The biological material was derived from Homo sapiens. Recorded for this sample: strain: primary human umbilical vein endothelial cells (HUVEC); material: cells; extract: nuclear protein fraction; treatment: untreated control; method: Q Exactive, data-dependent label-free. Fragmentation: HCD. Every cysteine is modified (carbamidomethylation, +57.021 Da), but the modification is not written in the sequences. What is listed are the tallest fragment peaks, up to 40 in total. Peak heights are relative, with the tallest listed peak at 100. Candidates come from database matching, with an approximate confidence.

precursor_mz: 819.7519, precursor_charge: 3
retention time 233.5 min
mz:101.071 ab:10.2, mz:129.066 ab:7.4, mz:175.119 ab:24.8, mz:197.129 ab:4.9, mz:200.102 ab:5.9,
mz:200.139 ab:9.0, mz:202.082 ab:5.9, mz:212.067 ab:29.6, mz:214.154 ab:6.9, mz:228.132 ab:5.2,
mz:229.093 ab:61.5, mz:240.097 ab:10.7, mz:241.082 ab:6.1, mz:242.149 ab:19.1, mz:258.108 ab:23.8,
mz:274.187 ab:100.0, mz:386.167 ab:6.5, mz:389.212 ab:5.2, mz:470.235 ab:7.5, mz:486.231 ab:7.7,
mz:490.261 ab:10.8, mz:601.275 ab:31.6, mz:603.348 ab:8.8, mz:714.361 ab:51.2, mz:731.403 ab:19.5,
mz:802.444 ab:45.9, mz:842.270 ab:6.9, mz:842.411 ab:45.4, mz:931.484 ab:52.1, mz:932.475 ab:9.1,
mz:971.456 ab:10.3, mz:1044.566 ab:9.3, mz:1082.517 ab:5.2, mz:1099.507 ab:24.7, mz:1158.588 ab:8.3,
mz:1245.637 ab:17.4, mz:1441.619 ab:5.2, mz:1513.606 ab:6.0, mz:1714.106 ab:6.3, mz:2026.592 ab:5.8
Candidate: (+43.01)-GQLQMIQEQISNLEAQITDVR (prob. 0.99)
PTMs: carbamylation on the N-terminus
Formula: C102H173N31O37S
Calculated monoisotopic mass: 2456.2329 Da
Precursor error: +0.4 ppm
Intensity explained: 89%
Cleavages seen: 17 of 20
From protein: Keratin, type I cytoskeletal 9 (KRT9, P35527)
Organism: Homo sapiens
Observed mass: 2456.234 Da
Order not fixed by the main ion series: G1-Q2, L3-Q4, S11-N12
Labelled peaks:
mz,ion
175.119,y1
274.187,y2
389.212,y3
490.261,y4
603.348,y5
731.403,y6
802.444,y7
931.484,y8
1044.566,y9
1245.637,y11
229.093,b2
470.235,b4
601.275,b5
714.361,b6
842.411,b7
971.456,b8
1099.507,b9
212.067,b2-NH3
200.102,internal AQ
200.139,internal NL-CO
202.082,internal SN
214.154,internal QL-CO
228.132,internal NL
240.097,internal QE-H2O
242.149,internal QL
258.108,internal QE
386.167,internal QEQ
101.071,immonium Q